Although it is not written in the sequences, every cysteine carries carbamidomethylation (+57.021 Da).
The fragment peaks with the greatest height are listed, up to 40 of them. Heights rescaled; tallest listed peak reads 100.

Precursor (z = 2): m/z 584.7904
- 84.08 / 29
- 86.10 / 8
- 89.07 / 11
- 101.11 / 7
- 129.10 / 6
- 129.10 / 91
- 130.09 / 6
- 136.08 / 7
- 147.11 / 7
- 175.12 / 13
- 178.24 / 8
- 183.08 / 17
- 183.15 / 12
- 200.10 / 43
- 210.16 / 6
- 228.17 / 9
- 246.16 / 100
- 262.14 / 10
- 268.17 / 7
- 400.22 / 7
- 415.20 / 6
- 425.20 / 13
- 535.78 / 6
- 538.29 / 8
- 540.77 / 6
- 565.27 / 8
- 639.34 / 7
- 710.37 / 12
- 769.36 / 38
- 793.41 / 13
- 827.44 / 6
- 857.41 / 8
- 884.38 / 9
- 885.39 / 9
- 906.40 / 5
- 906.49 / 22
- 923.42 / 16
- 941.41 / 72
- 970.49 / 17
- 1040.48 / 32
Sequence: KVGDGFGFDAR, probability 99%
Molecular formula: C52H77N15O16
Monoisotopic mass: 1167.5673 Da
Precursor mass error: -0.9 ppm
Matched intensity: 51%
Bond coverage: 7 of 10
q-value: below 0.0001
Neutral mass: 1167.566 Da
Order not shown by the fragments: G5-F6, G7-D9
Ions assigned: [(175.12, "y1"), (246.16, "y2"), (565.27, "y5"), (769.36, "y7"), (884.38, "y8"), (941.41, "y9"), (1040.48, "y10"), (228.17, "b2"), (400.22, "b4"), (923.42, "b9"), (210.16, "b2-H2O"), (268.17, "b3-NH3"), (906.40, "b9-NH3"), (101.11, "a1"), (84.08, "immonium K-NH3"), (885.39, "y8 M+1")]
Probably co-isolated: AQLM[Oxidation]ATLYDK, 2+, precursor 585.29. Ions: y1 147.11, b2 200.10, y2 262.14, y3 425.20, y4 538.29, y5 639.34, y6 710.37, y7 857.41, y8 970.49

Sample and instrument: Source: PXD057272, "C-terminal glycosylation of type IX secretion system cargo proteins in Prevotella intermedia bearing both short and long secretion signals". Biological source: Prevotella intermedia ATCC 25611 = DSM 20706. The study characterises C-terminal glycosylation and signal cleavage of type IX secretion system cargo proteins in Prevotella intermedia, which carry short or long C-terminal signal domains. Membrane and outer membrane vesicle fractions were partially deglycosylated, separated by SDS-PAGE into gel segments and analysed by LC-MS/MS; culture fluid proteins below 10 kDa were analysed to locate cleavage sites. Sample conditions: strain: ATCC 25611; medium: brain-heart infusion and tryptic soy broth with hemin, vitamin K and cysteine; time: 24 h growth. Proteins were cut into peptides with trypsin. Instrument for these spectra: Orbitrap Fusion Lumos.